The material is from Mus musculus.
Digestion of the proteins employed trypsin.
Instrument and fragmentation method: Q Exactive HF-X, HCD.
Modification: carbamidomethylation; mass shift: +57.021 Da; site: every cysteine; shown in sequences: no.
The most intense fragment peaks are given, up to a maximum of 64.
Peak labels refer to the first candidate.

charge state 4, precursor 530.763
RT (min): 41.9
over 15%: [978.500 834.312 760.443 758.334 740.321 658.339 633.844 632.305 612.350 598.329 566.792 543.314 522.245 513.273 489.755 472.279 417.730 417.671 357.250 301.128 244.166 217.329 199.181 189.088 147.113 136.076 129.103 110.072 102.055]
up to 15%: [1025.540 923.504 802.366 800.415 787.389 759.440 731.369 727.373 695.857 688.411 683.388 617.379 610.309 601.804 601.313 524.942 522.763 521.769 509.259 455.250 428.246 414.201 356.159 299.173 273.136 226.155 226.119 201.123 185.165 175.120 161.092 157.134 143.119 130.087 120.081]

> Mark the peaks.
  147.11 y1 +K
  244.17 y2 +P
  357.25 y3 +I
  472.28 y4 +D
  543.31 y5 +A
  658.34 y6 +D
  787.39 y7 +E
  978.50 b8
  489.76 b8^2+
  566.79 b10^2+ +PG
  610.31 b11^2+ +S
  129.10 y1-H2O
  130.09 y1-NH3
  226.16 y2-H2O
  455.25 y4-NH3
  356.16 internal PGSN
  102.06 immonium E
  110.07 immonium H

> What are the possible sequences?
- IKQHLENDPGSNEDADIPK, 0.99